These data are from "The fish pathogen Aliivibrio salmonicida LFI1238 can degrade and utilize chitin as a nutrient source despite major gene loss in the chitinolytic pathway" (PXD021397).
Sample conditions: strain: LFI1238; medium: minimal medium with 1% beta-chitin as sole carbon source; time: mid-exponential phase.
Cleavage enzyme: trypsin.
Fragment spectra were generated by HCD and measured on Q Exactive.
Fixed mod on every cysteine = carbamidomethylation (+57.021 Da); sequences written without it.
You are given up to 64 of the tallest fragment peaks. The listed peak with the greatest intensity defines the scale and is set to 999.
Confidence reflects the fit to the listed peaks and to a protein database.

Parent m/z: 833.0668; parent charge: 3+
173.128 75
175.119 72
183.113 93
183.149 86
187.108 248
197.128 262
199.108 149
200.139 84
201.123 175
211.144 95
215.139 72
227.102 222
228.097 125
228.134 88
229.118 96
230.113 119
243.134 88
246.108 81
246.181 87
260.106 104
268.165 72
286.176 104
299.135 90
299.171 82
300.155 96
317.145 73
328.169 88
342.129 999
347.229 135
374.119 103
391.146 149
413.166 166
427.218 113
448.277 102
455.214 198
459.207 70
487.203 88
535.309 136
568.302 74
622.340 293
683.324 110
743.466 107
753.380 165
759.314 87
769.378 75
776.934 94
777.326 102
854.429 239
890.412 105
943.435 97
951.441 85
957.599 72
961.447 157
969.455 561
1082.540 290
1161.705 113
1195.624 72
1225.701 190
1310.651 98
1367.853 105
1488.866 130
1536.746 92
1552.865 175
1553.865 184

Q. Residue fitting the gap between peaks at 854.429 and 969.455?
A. The gap amounts to 115.026; the matching residue is aspartate (D) at residue mass 115.027.

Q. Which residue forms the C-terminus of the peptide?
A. Lysine (K)

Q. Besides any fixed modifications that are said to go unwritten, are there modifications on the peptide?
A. No, there is none to report.

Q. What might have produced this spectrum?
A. QMMIESGIAPEDLLDTMSSTTVK, 99%

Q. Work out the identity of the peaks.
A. y2 (246.181), b2 (260.106), int. PED (342.129), y3 (347.229), b3-NH3 (374.119), b3 (391.146), int. APED (413.166), y4 (448.277), int. PEDL (455.214), b4-NH3 (487.203), y5 (535.309), y6 (622.340), int. PEDLLD (683.324), y7 (753.380), b7-H2O (759.314), b7 (777.326), y8 (854.429), b8 (890.412), b9-H2O (943.435), y9-H2O (951.441), b9 (961.447), y9 (969.455), y10 (1082.540), y11 (1195.624), y12 (1310.651), y14 (1536.746)